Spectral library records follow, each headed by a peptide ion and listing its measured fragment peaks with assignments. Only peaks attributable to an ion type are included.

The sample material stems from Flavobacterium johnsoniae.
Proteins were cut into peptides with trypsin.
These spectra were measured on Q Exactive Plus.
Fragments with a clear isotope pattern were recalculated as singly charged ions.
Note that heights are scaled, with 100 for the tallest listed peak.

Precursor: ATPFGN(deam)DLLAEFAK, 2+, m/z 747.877
120.08 32 imm F
129.10 12 y1-H2O
145.10 15 a2
147.11 14 y1
173.09 16 b2
200.14 7 y2-H2O
217.13 59 PF-CO internal
245.13 29 PF internal
302.15 9 PFG internal
365.22 15 y3
494.26 9 y4
565.29 10 y5
661.83 30 y12++
906.49 9 y8
1021.53 17 y9
1078.54 100 y10
1225.59 31 y11
1322.64 9 y12
Certainty: 98%

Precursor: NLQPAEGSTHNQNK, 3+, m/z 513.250
129.10 17 y1-H2O
141.10 34 PA-CO internal
147.11 11 y1
169.10 21 PA internal
200.14 99 a2
228.13 23 b2
261.15 12 y2
356.19 21 b3
443.22 12 y8++
503.26 12 y4
507.74 16 y9++
543.25 10 y10++
885.42 19 y8
1014.46 23 y9
1085.49 20 y10
1182.55 100 y11
1292.59 54 y12-H2O
Certainty: 99%

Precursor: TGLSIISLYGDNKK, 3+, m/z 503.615
129.10 51 y1-H2O
131.08 16 a2
136.08 52 imm Y
147.11 11 y1
159.08 38 b2
272.16 11 b3
341.18 24 b4-H2O
389.25 13 y3
454.27 16 b5-H2O
462.74 10 y8++
519.28 14 y9++
561.30 47 y5
724.36 80 y6
837.44 39 y7
924.48 100 y8
1037.56 44 y9
1237.68 15 y11
Certainty: 99%

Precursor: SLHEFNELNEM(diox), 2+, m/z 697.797
102.06 13 imm E
110.07 19 imm H
120.08 12 imm F
173.13 100 a2
182.05 23 y1
201.12 50 b2
216.10 24 NE-CO internal
226.08 8 NE-H2O internal
228.13 5 LN internal
244.09 21 NE internal
267.11 7 HE internal
293.08 52 y2-H2O
311.09 13 y2
338.18 17 b3
408.11 6 y3-NH3
425.13 10 y3
467.22 42 b4
614.29 19 b5
728.33 6 b6
839.38 5 b7-H2O
857.38 44 b7
970.45 11 b8
Certainty: 90%

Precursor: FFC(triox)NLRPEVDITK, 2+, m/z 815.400
120.08 16 imm F
129.10 9 y1-H2O
130.09 9 y1-NH3
147.11 18 y1
230.15 5 y2-H2O
248.16 17 y2
267.15 7 a2
270.19 14 LR internal
295.14 3 b2
361.24 9 y3
384.24 20 NLR internal
441.20 13 PEVD internal
476.27 10 y4
535.23 16 C(triox)NLR internal
554.28 11 PEVDI internal
560.18 6 b4
575.34 7 y5
687.36 7 y6-NH3
801.43 100 y7
812.35 12 b6-NH3
829.37 18 b6
957.53 24 y8
1055.47 13 b8
1070.62 42 y9
1184.67 51 y10
Certainty: 90%

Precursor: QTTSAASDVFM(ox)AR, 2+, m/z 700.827
101.07 15 a1
175.12 10 y1
202.12 9 a2
212.10 26 b2-H2O
213.08 8 b2-NH3
230.11 34 b2
246.16 15 y2
313.15 14 b3-H2O
540.26 27 y4
575.33 17 y5-CH4SO
639.33 20 y5
754.34 21 y6
777.39 37 y7-CH4SO
841.39 68 y7
848.42 46 y8-CH4SO
912.42 100 y8
983.45 26 y9
1070.49 34 y10
1171.54 30 y11
Certainty: 99%